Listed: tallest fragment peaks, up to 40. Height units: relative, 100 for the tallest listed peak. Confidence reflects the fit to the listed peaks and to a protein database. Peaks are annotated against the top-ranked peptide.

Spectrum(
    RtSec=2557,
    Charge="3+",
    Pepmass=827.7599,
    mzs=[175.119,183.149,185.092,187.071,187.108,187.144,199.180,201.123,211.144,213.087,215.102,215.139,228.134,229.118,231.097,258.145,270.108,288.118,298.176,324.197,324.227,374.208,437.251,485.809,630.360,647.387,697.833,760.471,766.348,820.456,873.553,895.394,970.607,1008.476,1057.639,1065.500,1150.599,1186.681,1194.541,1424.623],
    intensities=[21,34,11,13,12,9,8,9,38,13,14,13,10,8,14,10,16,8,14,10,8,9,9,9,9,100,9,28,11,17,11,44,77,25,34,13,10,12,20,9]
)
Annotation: y1+ at 175.119 | y3+ at 437.251 | y5+ at 647.387 | y5++ at 324.197 | y6+ at 760.471 | y7+ at 873.553 | y8+ at 970.607 | y8++ at 485.809 | y9+ at 1057.639 | y10+ at 1186.681 | b6+ at 766.348 | b7+ at 895.394 | b8+ at 1008.476 | b9+ at 1065.500 | b10+ at 1194.541 | b12+ at 1424.623 | y5-NH3+ at 630.360 | internal PI-CO at 183.149 | internal SP at 185.092 | internal EG at 187.071 | internal PI at 211.144 | internal ET-H2O at 213.087 | internal ET at 231.097 | internal GET-H2O at 270.108 | internal GET at 288.118 | internal SPI at 298.176 | internal PII at 324.227 | internal PLY at 374.208
Putative peptide: FREEGFEIGETESPIIPLYVR
How sure: 99%
Modifications: none; Chemical formula: C114H173N27O35; Calculated mass: 2480.2587 Da; Error: -0.4 ppm; Bonds covered: 13 of 20; Measured neutral mass: 2480.258 Da; Stretches of unproven order: F1-F6, P17-L18, Y19-V20

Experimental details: enzyme=trypsin. Spectra were recorded on Q Exactive using HCD fragmentation.